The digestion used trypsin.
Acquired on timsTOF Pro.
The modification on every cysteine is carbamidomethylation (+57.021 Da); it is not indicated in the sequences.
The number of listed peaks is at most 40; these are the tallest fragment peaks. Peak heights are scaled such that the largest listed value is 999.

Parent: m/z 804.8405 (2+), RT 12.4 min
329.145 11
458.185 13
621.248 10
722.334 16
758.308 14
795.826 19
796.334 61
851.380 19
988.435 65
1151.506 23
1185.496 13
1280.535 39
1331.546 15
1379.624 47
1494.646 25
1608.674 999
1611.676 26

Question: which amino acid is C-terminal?
The residue is lysine (K).

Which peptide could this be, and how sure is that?
NDVEYHESIDEMK
Assignment confidence: 0.99

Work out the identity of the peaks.
722.334: y6; 851.380: y7; 988.435: y8; 1151.506: y9; 1280.535: y10; 1379.624: y11; 1494.646: y12; 329.145: b3; 458.185: b4; 621.248: b5; 758.308: b6; 1331.546: b11; 795.826: prec-H2O²⁺; 796.334: prec-NH3²⁺; 1608.674: prec

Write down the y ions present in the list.
y6, y7, y8, y9, y10, y11 and y12.